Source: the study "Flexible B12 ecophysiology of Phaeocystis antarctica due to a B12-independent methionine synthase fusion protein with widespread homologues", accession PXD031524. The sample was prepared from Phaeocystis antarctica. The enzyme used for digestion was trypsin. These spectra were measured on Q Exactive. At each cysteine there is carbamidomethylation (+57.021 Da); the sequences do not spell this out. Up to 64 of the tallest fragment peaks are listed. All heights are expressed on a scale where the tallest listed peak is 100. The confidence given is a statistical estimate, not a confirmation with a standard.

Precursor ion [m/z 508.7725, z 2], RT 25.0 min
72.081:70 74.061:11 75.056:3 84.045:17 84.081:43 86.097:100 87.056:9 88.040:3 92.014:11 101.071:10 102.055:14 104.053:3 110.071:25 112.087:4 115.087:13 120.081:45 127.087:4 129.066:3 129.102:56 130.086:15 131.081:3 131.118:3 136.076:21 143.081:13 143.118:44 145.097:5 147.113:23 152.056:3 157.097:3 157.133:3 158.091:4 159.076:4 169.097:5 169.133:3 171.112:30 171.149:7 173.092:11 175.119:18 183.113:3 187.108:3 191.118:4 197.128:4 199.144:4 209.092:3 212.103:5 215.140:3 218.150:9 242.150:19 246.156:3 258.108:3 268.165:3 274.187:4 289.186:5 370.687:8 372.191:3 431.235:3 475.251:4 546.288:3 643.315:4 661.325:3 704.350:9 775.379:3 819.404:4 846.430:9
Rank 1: GIAASAAADAAK 99%
Formula: C42H73N13O16; Explained intensity: 48%; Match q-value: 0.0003; From protein: ABC transporter domain-containing protein (PANT1444_LOCUS7895, A0A7S0EGV6); Protein positions: 467-478
Assignments: imm. K-17 (84.081), imm. L/I (86.097), imm. D (88.040), y1-18 (129.102), y1-17 (130.086), a2 (143.118), y1 (147.113), b2 (171.112), y2 (218.150), b3 (242.150), AAD internal (258.108), y3 (289.186), y5 (475.251), y6 (546.288), y8 (704.350), y10 (846.430)